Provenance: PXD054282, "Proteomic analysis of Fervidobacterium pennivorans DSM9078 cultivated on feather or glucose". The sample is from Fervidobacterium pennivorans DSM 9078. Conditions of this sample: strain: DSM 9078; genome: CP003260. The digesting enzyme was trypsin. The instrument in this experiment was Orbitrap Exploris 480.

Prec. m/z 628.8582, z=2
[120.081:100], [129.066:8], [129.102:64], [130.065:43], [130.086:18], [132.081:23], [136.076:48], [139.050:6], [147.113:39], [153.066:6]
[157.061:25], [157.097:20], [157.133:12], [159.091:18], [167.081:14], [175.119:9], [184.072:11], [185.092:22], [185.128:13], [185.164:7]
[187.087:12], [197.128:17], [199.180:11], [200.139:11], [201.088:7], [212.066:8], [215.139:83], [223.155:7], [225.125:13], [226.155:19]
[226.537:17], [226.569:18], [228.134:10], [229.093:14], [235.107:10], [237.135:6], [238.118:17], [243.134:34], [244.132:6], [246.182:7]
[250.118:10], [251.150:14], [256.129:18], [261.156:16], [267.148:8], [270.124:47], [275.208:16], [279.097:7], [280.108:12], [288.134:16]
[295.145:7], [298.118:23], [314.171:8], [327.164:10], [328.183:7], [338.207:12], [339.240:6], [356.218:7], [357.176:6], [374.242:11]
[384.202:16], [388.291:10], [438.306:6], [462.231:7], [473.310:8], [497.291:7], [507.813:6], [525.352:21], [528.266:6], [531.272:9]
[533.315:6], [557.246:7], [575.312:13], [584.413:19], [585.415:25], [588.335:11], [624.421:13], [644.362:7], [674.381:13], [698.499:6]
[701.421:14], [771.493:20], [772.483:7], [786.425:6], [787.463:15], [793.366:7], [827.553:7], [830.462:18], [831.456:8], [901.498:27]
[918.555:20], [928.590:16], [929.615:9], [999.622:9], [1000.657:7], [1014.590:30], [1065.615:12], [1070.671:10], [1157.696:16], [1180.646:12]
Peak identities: 147.11 is y(1) +K | 261.16 is y(2) +N | 374.24 is y(3) +L | 473.31 is y(4) +V | 588.34 is y(5) +D | 701.42 is y(6) +I | 830.46 is y(7) +E | 901.50 is y(8) +A | 1014.59 is y(9) +L | 243.13 is b(2) +EI | 356.22 is b(3) +L | 129.10 is y(1)-H2O | 130.09 is y(1)-NH3 | 244.13 is y(2)-NH3 | 225.13 is b(2)-H2O | 338.21 is b(3)-H2O | 215.14 is a(2) | 314.17 is internal LAE
Rank 1: EILAEIDVLNK
Conf.: 99%
Theoretical neutral mass: 1255.7024 Da
Precursor mass error: -0.4 ppm
Measured neutral mass: 1255.702 Da
Order not fixed by the main ion series: E1-I2
Probably mixed in: EWNNYDFFFVHIKK (3+, m/z 629.64): 275.21 is y(2) | 388.29 is y(3) | 525.35 is y(4) | 624.42 is y(5) | 771.49 is y(6) | 918.56 is y(7) | 1180.65 is y(9)